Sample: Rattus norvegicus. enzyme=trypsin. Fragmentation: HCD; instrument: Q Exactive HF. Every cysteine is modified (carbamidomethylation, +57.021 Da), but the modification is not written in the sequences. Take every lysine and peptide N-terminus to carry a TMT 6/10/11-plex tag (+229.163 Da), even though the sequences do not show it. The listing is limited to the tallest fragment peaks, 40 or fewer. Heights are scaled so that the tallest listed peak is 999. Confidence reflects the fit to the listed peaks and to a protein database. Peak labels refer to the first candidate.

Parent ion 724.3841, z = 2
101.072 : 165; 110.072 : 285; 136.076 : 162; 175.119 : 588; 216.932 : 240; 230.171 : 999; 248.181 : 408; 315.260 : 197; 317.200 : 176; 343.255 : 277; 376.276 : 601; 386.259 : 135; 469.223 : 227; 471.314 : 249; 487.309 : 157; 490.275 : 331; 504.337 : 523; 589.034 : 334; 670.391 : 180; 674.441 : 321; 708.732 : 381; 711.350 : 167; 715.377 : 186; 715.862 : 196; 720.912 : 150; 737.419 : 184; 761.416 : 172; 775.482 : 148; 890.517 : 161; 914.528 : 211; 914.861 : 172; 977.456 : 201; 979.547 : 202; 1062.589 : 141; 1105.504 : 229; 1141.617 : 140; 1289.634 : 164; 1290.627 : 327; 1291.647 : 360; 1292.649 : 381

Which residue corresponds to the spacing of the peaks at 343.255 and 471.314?
The step is 128.059; glutamine (Q) has residue mass 128.059 and matches it.

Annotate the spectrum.
101.07 immonium Q | 110.07 immonium H | 136.08 immonium Y | 175.12 y1 | 230.17 intact tag | 315.26 a1 | 343.26 b1 | 469.22 y3 | 471.31 b2 | 490.28 b6^2+ | 711.35 y5 | 715.38 precursor-18^2+ | 715.86 precursor-17^2+ | 737.42 b4 | 977.46 y7 | 979.55 b6 | 1105.50 y8

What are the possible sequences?
LQHEIEMYR
Match confidence: 0.99

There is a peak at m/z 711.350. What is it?
m/z 711.350 is identified as y5, representing the last 5 residues (IEMYR), charge 1+.

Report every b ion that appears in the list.
b1, b2, b4 and b6.

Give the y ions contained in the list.
y1, y3, y5, y7 and y8.

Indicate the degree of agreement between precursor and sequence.
m/z calculated: 724.3819. Resulting error: +3.1 ppm.